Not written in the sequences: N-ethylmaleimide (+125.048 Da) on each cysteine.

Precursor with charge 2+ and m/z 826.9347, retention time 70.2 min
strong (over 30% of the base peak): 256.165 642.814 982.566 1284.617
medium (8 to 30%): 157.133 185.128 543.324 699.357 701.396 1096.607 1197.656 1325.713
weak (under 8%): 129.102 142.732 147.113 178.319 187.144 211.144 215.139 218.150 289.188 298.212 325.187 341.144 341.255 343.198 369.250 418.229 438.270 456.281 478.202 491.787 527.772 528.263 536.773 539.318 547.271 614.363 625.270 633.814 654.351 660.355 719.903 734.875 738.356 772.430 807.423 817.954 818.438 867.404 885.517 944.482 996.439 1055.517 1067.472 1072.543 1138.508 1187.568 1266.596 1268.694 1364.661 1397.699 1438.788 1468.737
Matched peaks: [(147.113, "y1 +K"), (218.150, "y2 +A"), (289.188, "y3 +A"), (418.229, "y4 +E"), (547.271, "y5 +E"), (660.355, "y6 +L"), (807.423, "y7 +F"), (944.482, "y8 +H"), (1072.543, "y9 +Q"), (536.773, "y9^2"), (1187.568, "y10 +D"), (1284.617, "y11 +P"), (642.814, "y11^2"), (1397.699, "y12 +L"), (699.357, "y12^2"), (1468.737, "y13 +A"), (734.875, "y13^2"), (185.128, "b2 +AL"), (256.165, "b3 +A"), (369.250, "b4 +L"), (129.102, "y1-H2O"), (1055.517, "y9-NH3"), (527.772, "y9-H2O^2"), (528.263, "y9-NH3^2"), (633.814, "y11-H2O^2"), (157.133, "a2"), (341.255, "a4"), (211.144, "int(LP)"), (298.212, "int(LAL)"), (341.144, "int(PDQ)"), (478.202, "int(PDQH)"), (625.270, "int(PDQHF)"), (738.356, "int(PDQHFL)")]
Proposed peptide: ALALPDQHFLEEAAK (99%)
PTMs: none
Theoretical neutral mass: 1651.8570 Da
Precursor mass error: -1.3 ppm
Cleavages seen: 13 of 14
Measured neutral mass: 1651.855 Da
Cleavage: one end was not made by the enzyme
Order taken from the database: A1-L2

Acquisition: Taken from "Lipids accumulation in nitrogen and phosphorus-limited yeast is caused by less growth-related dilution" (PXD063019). Species in the dataset: Yarrowia lipolytica and Rhodotorula toruloides. Recorded for this sample: strain: IFO0880; material: cells; method: label-free data-dependent acquisition, Orbitrap Fusion Lumos. Protein cleavage by trypsin. Fragmentation type: HCD.